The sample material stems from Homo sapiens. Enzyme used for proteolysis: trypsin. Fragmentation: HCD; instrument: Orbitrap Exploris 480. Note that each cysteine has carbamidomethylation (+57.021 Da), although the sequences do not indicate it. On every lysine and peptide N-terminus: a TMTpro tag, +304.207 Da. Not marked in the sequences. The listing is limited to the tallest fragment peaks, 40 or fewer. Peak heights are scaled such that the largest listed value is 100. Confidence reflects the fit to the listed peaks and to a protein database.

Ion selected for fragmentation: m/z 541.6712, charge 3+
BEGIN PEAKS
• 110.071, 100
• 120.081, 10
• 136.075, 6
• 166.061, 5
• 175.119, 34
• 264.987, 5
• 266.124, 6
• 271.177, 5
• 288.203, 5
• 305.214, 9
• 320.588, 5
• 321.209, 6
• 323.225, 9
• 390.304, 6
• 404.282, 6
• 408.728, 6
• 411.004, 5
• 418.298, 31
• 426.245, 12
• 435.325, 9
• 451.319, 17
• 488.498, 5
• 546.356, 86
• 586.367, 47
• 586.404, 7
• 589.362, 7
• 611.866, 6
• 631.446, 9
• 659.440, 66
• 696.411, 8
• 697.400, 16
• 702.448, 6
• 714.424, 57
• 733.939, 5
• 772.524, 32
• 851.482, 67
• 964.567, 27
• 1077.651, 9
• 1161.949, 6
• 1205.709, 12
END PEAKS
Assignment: LQILHQGQLLR
Conf.: 99%
Calculated mass: 1621.9952 Da; Error: -2.1 ppm; Explained intensity: 83%; From protein: Chordin (CHRD, Q9H2X0); Location: 336-346; Organism: Homo sapiens; Precursor neutral mass: 1621.992 Da
Explained peaks: imm. H at 110.07 | y1 at 175.12 | internal-HQ at 266.12 | y2-NH3 at 271.18 | y2 at 288.20 | tag ion at 305.21 | a1 at 390.30 | b1 at 418.30 | y7++ at 426.25 | b2 at 546.36 | y5 at 586.37 | b8++ at 611.87 | a3 at 631.45 | b3 at 659.44 | y6-NH3 at 697.40 | y6 at 714.42 | b4 at 772.52 | y7 at 851.48 | y8 at 964.57 | y9 at 1077.65 | y10 at 1205.71